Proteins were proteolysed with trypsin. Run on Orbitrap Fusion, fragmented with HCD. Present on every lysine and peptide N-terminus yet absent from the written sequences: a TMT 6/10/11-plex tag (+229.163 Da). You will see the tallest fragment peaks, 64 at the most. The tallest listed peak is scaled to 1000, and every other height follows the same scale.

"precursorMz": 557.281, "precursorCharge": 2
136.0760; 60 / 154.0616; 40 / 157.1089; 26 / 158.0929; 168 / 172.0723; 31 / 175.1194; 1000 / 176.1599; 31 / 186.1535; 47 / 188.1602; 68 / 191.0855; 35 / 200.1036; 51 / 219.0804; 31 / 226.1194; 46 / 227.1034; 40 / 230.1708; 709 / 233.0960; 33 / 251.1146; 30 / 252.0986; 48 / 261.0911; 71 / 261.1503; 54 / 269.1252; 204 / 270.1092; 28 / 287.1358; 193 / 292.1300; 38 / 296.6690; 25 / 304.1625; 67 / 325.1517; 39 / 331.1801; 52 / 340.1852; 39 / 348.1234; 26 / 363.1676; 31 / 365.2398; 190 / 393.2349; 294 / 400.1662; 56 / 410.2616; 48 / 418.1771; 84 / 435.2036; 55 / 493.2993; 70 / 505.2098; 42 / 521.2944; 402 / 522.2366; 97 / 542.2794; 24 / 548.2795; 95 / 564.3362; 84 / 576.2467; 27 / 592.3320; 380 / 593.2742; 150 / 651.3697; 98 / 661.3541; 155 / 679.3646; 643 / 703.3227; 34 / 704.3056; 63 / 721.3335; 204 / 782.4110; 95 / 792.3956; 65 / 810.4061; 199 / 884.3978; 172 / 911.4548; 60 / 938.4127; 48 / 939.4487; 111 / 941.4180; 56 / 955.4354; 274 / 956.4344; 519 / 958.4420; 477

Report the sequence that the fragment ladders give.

The 2+ precursor at m/z 557.281 corresponds to a neutral mass of 1112.547 Da.

The y-ion series, read from the C-terminus, with a start of 19.018 (water plus a proton):
y1 175.1194: +156.1016 = R
y2 304.1625: +129.0431 = E
y3 435.2036: +131.0411 = M
y4 522.2366: +87.0330 = S
y5 593.2742: +71.0376 = A
y6 721.3335: +128.0593 = Q
Step from the last y ion to MH+: 392.22 = Y with the terminal +229.16

b fragments, read from the N-terminus, starting with one proton (1.007):
b1 393.2349: +392.2276 = Y with the terminal +229.16
b2 521.2944: +128.0595 = Q
b3 592.3320: +71.0376 = A
b4 679.3646: +87.0326 = S
b5 810.4061: +131.0415 = M
b6 939.4487: +129.0426 = E
Going from the last b ion to the whole peptide (MH+ minus water): 156.10 = R

The peptide assignment is YQASMER, for which the calculated mass is 1112.549 Da.

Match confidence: confident
Ions assigned: 175.12 -> y1 | 230.17 -> intact tag | 679.36 -> b4 | 521.29 -> b2 | 592.33 -> b3 | 393.23 -> b1 | 721.33 -> y6 | 810.41 -> b5 | 287.14 -> y2-NH3 | 365.24 -> a1 | 158.09 -> y1-NH3 | 661.35 -> b4-H2O | 593.27 -> y5 | 939.45 -> b6 | 651.37 -> a4 | 522.24 -> y4 | 548.28 -> parent-H2O++ | 782.41 -> a5 | 564.34 -> a3 | 418.18 -> y3-NH3 | 261.09 -> internal ME | 493.30 -> a2 | 304.16 -> y2 | 792.40 -> b5-H2O | 704.31 -> y6-NH3 | 911.45 -> a6 | 136.08 -> Imm-Y | 435.20 -> y3 | 200.10 -> internal QA | 505.21 -> y4-NH3 | 191.09 -> internal SM-CO | 703.32 -> y6-H2O | 233.10 -> internal ME-CO | 219.08 -> internal SM | 576.25 -> y5-NH3 | 157.11 -> y1-H2O | 348.12 -> internal SME